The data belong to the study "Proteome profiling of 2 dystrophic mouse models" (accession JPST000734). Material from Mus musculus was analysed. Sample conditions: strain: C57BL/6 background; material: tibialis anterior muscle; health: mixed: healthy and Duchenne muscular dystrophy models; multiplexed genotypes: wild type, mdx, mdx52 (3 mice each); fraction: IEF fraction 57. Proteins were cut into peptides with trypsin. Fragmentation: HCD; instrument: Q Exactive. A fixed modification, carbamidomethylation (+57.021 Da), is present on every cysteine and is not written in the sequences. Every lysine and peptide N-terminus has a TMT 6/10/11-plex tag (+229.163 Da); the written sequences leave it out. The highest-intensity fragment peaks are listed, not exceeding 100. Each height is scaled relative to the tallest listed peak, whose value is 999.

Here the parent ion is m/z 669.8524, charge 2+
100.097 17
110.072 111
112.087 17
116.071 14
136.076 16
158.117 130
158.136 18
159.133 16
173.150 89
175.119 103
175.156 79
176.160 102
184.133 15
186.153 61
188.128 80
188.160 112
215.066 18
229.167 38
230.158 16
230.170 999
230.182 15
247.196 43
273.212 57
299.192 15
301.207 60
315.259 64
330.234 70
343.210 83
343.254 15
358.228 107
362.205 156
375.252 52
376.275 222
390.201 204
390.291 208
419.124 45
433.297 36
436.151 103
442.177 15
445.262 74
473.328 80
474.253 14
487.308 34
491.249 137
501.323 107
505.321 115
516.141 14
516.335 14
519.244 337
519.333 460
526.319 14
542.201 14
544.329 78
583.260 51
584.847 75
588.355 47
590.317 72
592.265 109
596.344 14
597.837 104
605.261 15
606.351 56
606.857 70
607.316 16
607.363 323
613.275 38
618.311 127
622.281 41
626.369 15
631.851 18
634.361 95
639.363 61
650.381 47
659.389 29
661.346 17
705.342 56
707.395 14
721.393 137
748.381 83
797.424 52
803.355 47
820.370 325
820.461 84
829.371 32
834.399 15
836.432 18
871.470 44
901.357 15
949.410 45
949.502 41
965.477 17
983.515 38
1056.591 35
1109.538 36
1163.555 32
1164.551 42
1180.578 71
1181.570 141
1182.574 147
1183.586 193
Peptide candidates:
1. CVESEEK (confidence 0.50)
2. CEVSEEK (confidence 0.45)
Assigned peaks, assuming the first: tag ion (230.17), a1 (362.21), y1 (376.28), b1 (390.20), y2-H2O (487.31), y2 (505.32), a3 (590.32), b3 (618.31), y3 (634.36), b4 (705.34), y4 (721.39), y6 (949.50)